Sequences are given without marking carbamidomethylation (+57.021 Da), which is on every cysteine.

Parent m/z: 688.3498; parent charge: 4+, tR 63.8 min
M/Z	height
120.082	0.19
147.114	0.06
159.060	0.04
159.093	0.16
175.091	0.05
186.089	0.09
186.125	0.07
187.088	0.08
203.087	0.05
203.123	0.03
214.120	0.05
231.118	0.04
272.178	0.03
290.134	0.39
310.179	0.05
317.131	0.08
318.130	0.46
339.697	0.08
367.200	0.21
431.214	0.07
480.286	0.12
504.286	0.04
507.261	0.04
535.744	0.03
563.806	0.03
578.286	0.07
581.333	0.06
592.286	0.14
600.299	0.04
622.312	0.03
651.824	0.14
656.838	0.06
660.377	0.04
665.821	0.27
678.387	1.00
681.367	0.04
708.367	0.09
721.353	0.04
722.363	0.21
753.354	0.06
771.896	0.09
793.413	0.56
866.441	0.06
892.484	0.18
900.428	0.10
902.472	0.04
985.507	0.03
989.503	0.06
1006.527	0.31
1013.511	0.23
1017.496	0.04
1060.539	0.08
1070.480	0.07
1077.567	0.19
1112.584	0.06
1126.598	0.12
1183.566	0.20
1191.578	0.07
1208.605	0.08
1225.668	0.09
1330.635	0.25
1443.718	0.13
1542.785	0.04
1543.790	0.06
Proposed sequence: MWISSAEHAGLFLVMANVDPTIGYK
Conf.: 99%
Competing matches: n/a
Calculated mass: 2749.3608 Da; Precursor error: +3.4 ppm; Share of listed intensity explained: 80%; Protein: Short/branched chain specific acyl-CoA dehydrogenase, mitochondrial (ACADSB, P45954); Taxon: Homo sapiens
Marked peaks: 147.114 y1 | 310.179 y2 | 367.200 y3 | 480.286 y4 | 581.333 y5 | 678.387 y6 | 339.697 y6++ | 793.413 y7 | 892.484 y8 | 1006.527 y9 | 1077.567 y10 | 1208.605 y11 | 318.130 b2 | 431.214 b3 | 1070.480 b10 | 535.744 b10++ | 1183.566 b11 | 592.286 b11++ | 1330.635 b12 | 665.821 b12++ | 1443.718 b13 | 722.363 b13++ | 1542.785 b14 | 771.896 b14++ | 660.377 y6-H2O | 989.503 y9-NH3 | 1060.539 y10-NH3 | 1191.578 y11-NH3 | 290.134 a2 | 175.091 internal MA-CO | 186.089 internal AN | 186.125 internal NV-CO | 203.087 internal MA | 203.123 internal VM-CO | 214.120 internal NV | 231.118 internal VM | 317.131 internal MAN | 120.082 F immonium | 159.093 W immonium | 1543.790 b14 isotope

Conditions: Sample: Homo sapiens. Digest: trypsin. Precursor fragmentation: HCD.